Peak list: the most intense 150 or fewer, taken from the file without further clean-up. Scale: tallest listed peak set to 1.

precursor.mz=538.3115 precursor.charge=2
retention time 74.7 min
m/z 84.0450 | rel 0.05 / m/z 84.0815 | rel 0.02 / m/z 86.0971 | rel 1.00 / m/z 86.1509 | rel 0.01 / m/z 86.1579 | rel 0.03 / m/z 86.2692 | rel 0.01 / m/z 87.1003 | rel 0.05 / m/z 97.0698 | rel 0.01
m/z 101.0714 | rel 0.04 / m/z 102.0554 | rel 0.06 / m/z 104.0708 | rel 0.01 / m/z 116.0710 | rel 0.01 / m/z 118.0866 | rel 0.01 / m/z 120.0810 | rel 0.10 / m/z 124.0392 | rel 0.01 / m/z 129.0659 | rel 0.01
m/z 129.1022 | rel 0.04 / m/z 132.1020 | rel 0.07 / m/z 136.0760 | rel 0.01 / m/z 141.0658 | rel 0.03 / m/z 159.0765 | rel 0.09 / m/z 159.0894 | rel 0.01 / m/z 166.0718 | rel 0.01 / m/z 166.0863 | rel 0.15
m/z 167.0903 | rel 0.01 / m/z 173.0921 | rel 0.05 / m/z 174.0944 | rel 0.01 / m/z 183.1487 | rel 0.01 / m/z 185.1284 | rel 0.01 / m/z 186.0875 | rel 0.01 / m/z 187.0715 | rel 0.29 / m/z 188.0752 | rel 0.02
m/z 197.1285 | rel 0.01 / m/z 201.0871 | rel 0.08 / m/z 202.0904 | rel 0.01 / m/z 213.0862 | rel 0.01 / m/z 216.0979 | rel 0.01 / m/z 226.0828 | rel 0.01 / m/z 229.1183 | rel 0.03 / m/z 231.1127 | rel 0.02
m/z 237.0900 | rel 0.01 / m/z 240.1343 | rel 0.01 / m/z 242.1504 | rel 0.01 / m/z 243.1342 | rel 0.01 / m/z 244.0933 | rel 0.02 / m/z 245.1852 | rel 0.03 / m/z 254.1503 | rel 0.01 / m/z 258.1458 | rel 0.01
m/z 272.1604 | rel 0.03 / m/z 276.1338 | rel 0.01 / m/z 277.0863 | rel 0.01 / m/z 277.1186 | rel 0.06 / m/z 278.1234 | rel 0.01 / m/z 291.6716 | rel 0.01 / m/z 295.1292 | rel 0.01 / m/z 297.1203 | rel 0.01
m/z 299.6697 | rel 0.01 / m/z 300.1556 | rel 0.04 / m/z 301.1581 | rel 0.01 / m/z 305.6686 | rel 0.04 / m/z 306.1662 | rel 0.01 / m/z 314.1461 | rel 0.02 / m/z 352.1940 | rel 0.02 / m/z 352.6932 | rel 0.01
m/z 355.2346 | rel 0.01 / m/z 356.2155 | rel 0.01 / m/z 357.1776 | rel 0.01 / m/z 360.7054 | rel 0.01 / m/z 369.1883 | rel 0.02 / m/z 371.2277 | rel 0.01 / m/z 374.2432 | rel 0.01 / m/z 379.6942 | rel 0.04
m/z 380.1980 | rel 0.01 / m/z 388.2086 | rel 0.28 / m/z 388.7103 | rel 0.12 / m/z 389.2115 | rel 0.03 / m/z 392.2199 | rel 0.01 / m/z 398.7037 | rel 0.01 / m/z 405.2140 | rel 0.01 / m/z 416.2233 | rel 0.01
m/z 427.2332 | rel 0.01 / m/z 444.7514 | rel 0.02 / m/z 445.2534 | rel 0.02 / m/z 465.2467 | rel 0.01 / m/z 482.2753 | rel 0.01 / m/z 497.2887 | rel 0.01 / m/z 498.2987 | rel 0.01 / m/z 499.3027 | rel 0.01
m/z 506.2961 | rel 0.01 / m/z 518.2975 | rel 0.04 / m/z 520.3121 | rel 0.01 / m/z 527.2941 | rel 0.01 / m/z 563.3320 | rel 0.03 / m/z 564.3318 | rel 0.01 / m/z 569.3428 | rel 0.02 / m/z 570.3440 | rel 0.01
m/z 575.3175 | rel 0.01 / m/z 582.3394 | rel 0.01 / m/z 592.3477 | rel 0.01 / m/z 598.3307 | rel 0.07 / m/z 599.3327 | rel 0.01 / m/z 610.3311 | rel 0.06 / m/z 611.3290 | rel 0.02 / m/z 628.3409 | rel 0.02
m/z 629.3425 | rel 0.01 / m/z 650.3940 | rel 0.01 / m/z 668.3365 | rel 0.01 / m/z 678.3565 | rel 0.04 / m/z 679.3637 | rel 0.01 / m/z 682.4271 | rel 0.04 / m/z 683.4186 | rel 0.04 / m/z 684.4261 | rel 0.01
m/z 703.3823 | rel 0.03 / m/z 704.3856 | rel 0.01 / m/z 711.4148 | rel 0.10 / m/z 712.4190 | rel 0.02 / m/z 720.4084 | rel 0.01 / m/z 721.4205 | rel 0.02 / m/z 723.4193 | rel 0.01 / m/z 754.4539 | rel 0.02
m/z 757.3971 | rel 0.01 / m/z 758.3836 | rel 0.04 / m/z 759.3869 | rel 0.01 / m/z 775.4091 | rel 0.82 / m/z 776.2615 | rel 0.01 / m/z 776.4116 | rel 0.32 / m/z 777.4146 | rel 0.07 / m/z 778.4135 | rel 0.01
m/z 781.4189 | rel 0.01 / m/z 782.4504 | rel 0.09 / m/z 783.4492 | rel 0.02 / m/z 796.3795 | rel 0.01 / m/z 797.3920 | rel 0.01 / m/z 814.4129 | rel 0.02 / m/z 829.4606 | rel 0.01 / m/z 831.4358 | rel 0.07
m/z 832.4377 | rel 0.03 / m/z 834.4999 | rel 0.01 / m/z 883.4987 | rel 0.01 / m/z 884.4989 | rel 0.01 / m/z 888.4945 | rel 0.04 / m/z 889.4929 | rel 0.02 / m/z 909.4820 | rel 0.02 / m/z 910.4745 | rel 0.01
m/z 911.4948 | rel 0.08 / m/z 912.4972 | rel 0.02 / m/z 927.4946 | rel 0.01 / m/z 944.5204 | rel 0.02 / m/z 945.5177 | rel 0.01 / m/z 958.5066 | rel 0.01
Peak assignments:
132.1020 → y1 +I
245.1852 → y2 +L
258.1458 → b2 +KE
405.2140 → b3 +F
518.2975 → b4 +I
575.3175 → b5 +G
703.3823 → b6 +Q
352.1940 → b6++
831.4358 → b7 +Q
416.2233 → b7++
944.5204 → b8 +L
355.2346 → y3-H2O
356.2155 → y3-NH3
240.1343 → b2-H2O
814.4129 → b7-NH3
927.4946 → b8-NH3
314.1461 → GQQ internal
427.2332 → IGQQ internal
84.0450 → Imm-E-H2O
84.0815 → Imm-K-NH3
86.0971 → Imm-L/I
101.0714 → Imm-Q
102.0554 → Imm-E
120.0810 → Imm-F
352.6932 → b6++ M+1
704.3856 → b6 M+1
832.4377 → b7 M+1
945.5177 → b8 M+1
Candidate: KEFIGQQLI
Posterior probability: 0.99
PTMs: none
Formula: C50H82N12O14
Matched intensity: 29%
Bonds covered: 7 of 8
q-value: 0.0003
Protein's organism: Homo sapiens
Precursor neutral mass: 1074.608 Da
Probable co-eluting peptide: GEIPDRLQF, 2+, precursor 537.78. Ions: y1 166.0863, b2 187.0715, b3 300.1556, y4 563.3320, b6 668.3365, y5 678.3565, y6 775.4091, b7 781.4189, y7 888.4945, b8 909.4820

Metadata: Sample: Homo sapiens. Conditions of this sample: strain: HMy2.C1R transfected with HLA-B*40:02; material: B lymphoblastoid cells; extract: HLA class I-bound peptides (W6/32 immunoaffinity, acid elution). Protease digestion: not performed. Instrument = Q Exactive; fragmentation = HCD.